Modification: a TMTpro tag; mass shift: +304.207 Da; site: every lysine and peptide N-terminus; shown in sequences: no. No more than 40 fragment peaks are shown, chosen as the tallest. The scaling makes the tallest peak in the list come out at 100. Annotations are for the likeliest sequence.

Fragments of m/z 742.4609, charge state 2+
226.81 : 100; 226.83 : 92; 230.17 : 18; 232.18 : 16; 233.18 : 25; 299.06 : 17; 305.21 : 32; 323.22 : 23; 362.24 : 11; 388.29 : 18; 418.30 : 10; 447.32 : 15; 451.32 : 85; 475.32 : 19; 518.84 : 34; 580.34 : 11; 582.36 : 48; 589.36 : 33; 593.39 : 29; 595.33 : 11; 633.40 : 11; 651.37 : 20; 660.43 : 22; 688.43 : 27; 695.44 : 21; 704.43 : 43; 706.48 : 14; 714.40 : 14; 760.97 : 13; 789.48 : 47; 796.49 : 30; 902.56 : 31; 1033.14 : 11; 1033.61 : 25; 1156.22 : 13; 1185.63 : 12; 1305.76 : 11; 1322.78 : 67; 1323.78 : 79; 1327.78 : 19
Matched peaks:
ion	m/z
y1 +K	451.32
y2 +M	582.36
y3 +I	695.44
y4 +T	796.49
b1 +G	362.24
b2 +L	475.32
b3 +N	589.36
b4 +V	688.43
b5 +T	789.48
b6 +I	902.56
b7 +M	1033.61
a2	447.32
a4	660.43
cleaved tag	305.21
Ranking:
#1 GLNVTIMK (99%)
PTMs: only the fixed ones; Chemical formula: C54[13C]14H120N12[15N]4O17S; Error: -1.1 ppm; Explained intensity: 38%; Bond coverage: 7 of 7; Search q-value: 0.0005; Neutral mass: 1482.907 Da; Stretches of unproven order: none

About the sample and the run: Protein cleavage by trypsin. Acquisition was done on Orbitrap Fusion Lumos.